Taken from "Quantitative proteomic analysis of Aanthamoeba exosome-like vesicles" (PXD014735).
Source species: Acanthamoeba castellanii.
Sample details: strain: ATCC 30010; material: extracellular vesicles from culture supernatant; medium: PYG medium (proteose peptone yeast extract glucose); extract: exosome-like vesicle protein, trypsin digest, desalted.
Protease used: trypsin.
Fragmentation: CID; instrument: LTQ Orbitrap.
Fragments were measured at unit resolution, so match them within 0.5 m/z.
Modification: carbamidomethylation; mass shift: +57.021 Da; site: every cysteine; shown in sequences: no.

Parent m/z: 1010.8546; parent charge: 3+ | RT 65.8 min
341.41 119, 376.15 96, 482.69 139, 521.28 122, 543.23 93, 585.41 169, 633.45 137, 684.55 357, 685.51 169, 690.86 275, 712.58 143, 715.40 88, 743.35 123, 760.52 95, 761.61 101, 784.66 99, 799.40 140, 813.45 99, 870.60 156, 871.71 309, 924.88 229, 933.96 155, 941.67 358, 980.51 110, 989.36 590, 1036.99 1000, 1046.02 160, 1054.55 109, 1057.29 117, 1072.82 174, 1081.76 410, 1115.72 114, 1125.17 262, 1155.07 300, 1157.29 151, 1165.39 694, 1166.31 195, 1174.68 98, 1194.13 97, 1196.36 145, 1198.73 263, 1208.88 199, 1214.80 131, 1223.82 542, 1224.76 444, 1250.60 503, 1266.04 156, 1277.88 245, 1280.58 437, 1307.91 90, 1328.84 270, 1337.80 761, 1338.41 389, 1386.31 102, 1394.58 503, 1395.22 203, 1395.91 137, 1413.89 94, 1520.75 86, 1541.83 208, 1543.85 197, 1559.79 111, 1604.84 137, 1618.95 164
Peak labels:
y5: 585.41
y6 +V: 684.55
y8 +SV: 870.60
y9 +A: 941.67
y10 +L: 1054.55
y15++: 813.45
y23++: 1250.60
b3 +FDL: 376.15
b14++: 760.52
b15 +V: 1618.95
b18++ +EQT: 989.36
b23++: 1223.82
b24++ +I: 1280.58
b26++ +NN: 1394.58
b21-H2O++: 1115.72
b22-H2O++: 1165.39
b23-H2O++: 1214.80
y6 iso1: 685.51
Putative peptide: FDLGVSCQLDGDVLVEQTLASVVINNPK
Posterior probability: 0.90
Other possibilities: n/a
Elemental formula: C132H216N34O45S; Calculated mass: 3029.5380 Da; Mass error: +1.3 ppm; Share of listed intensity explained: 36%; Cleavages seen: 12 of 27; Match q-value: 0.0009; Organism: Acanthamoeba castellanii